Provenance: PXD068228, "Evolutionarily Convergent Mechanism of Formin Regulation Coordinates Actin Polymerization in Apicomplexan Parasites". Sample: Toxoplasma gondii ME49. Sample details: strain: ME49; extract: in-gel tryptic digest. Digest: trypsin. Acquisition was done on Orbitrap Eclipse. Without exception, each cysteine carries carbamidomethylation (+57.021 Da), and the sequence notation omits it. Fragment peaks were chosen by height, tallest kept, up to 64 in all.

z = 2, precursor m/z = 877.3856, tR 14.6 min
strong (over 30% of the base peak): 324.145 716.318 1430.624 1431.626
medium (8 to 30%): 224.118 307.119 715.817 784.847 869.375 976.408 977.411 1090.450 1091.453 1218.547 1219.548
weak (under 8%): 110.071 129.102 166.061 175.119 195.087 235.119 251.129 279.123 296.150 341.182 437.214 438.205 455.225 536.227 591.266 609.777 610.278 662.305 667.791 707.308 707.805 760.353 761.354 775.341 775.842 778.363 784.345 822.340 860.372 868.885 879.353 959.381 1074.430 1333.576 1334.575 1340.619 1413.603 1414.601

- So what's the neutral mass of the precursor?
  Result 1752.757 Da; calc: (m/z − 1.00728) × 2.

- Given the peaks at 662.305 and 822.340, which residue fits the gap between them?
  The gap amounts to 160.035; the matching residue is cysteine (C) with carbamidomethylation at residue mass 160.031.

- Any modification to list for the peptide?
  Modifications to report: none.

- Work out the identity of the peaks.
  Imm-H 110.071, y1 175.119, a2 296.150, b2 324.145, int PDK 341.182, int PDKN 455.225, b4 536.227, y5 591.266, y11++ 609.777, y6 662.305, y13-NH3++ 707.308, y13-NH3++ iso1 707.805, y13++ 715.817, b6-H2O 760.353, y14-H2O++ 775.341, b6 778.363, y14++ 784.345, y7 822.340, y8 879.353, y9-NH3 959.381, y9 976.408, y9 iso1 977.411, y10 1090.450, y11 1218.547, y12 1333.576, y13-NH3 1413.603, y13-NH3 iso1 1414.601, y13 1430.624

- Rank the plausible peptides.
  - WHPDKNPGCAGCQAR: 99%

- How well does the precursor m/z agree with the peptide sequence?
  From the calculated m/z, 877.3859, an error of -0.4 ppm follows.

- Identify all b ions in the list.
  b2, b4 and b6.

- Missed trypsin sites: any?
  Yes, 1; the enzyme did not cut after K5.